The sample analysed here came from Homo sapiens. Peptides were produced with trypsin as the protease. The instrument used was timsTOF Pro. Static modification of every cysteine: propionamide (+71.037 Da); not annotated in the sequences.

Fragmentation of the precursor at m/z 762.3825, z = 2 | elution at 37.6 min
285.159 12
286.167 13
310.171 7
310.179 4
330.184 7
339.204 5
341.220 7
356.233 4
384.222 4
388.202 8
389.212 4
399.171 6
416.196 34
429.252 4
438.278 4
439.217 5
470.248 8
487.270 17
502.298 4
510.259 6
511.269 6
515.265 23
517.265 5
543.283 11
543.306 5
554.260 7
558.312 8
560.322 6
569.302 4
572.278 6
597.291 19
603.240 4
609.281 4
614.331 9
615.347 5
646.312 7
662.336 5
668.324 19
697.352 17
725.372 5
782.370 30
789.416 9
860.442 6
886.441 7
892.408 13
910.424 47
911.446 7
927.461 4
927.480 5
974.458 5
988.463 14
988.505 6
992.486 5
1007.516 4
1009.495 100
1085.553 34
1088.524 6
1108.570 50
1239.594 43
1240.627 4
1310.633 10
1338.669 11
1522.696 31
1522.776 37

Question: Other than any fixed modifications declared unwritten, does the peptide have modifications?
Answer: No modifications to list.

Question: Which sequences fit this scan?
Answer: GQVMVVQNASAEYK - 0.99

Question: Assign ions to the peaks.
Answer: 285.16 [b3+], 310.18 [y2+], 330.18 [VMV internal], 388.20 [a4+], 399.17 [b4-NH3+], 416.20 [b4+], 429.25 [VMVV internal], 439.22 [y3+], 487.27 [a5+], 510.26 [y4+], 515.27 [b5+], 597.29 [y5+], 614.33 [b6+], 668.32 [y6+], 725.37 [b7-NH3+], 782.37 [y7+], 892.41 [y8-H2O+], 910.42 [y8+], 927.48 [b9+], 992.49 [y9-NH3+], 1009.50 [y9+], 1085.55 [b11+], 1108.57 [y10+], 1239.59 [y11+], 1338.67 [y12+]